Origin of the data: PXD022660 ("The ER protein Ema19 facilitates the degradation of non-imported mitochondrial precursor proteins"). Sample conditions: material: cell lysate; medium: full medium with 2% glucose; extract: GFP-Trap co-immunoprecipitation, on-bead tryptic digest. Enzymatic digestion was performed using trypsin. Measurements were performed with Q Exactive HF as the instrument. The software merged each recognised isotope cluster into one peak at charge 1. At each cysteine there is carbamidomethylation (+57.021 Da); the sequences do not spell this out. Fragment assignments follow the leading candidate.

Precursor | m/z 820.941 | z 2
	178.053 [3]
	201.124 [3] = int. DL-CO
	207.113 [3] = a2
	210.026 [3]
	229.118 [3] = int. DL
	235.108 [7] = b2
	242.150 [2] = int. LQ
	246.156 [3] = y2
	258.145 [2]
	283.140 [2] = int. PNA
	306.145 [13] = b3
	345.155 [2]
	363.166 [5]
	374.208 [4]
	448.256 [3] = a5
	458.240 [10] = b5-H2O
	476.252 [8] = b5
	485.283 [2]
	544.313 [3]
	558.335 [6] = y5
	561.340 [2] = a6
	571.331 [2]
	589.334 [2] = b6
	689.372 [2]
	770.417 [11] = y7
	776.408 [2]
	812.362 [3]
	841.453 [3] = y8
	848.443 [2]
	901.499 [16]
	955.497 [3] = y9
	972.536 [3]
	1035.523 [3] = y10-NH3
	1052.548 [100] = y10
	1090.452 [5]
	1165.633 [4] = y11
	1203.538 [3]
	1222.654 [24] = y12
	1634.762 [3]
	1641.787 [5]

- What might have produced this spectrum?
  SFAIGLPNAPDLQAAR
How sure: 99%